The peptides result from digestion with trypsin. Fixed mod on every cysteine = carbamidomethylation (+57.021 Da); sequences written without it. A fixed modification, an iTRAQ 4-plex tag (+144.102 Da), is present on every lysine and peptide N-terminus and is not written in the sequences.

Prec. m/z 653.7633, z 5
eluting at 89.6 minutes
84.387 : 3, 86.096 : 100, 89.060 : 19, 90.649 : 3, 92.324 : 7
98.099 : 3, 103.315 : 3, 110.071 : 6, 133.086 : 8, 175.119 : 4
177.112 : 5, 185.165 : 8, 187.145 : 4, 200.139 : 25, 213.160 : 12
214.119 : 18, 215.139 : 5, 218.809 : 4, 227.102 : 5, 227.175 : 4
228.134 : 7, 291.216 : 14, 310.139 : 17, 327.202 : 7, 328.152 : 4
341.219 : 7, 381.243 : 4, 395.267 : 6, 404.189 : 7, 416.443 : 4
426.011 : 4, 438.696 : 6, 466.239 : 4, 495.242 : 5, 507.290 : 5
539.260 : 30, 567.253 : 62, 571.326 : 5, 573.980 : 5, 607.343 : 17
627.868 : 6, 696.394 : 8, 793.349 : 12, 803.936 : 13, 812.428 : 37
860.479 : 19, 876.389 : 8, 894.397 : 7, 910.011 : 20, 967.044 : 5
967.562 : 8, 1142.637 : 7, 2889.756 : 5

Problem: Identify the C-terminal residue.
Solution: It is arginine (R).

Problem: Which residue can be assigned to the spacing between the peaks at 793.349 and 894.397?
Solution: With a residue mass of 101.048, threonine (T) matches the gap of 101.048.

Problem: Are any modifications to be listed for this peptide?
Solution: No.

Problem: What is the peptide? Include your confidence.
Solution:
#1 DSGYPETLVNLIVLSQHLGKPPEVTNR | 0.99

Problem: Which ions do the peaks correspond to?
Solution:
175.119  y1
812.428  y7
571.326  y9++
627.868  y10++
696.394  y11++
507.290  y12+++
803.936  y13++
860.479  y14++
910.011  y15++
404.189  b3
567.253  b4
793.349  b6
894.397  b7
876.389  b7-H2O
539.260  a4
185.165  internal-LV-CO
187.145  internal-TL-CO
200.139  internal-NL-CO
213.160  internal-LV
214.119  internal-VN
215.139  internal-TL
227.102  internal-PE
227.175  internal-LI
228.134  internal-NL
310.139  internal-PET-H2O
327.202  internal-LVN
328.152  internal-PET
341.219  internal-NLI
466.239  internal-LSQH
86.096  imm L/I
110.071  imm H

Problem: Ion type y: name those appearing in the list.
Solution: y1, y7, y9, y10, y11, y12, y13, y14 and y15.

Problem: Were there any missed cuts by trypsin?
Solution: Zero.